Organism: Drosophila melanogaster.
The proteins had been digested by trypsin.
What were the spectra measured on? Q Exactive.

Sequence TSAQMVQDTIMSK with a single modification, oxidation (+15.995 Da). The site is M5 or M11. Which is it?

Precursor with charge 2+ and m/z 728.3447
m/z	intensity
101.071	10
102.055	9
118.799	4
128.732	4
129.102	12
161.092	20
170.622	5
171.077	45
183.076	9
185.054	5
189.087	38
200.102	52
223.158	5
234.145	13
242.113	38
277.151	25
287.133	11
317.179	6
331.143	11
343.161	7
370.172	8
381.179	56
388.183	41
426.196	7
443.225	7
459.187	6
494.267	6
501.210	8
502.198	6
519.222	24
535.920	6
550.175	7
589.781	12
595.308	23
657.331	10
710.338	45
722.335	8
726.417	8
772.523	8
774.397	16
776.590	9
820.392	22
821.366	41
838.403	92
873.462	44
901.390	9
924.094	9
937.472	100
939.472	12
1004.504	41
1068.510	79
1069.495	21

A modification at M11 accounts for y3 at 381.179, y7 at 838.403 and y8 at 937.472, whereas one at M5 does not. The site turns out to be M11: TSAQMVQDTIM[+15.9949]SK.

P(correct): 99%
Peak identities: imm(Q) at 101.071, y1-18 at 129.102, a2 at 161.092, b2-18 at 171.077, b2 at 189.087, internal AQ at 200.102, y2 at 234.145, b3-18 at 242.113, internal SAQ at 287.133, internal AQM at 331.143, internal VQD at 343.161, b4-18 at 370.172, y3 at 381.179, b4 at 388.183, y4 at 494.267, b5-18 at 501.210, b5-17 at 502.198, b5 at 519.222, y10-18^2 at 589.781, y5 at 595.308, y6 at 710.338, y7-64 at 774.397, y7-18 at 820.392, y7-17 at 821.366, y7 at 838.403, y8-64 at 873.462, y8 at 937.472, y9-64 at 1004.504, y9 at 1068.510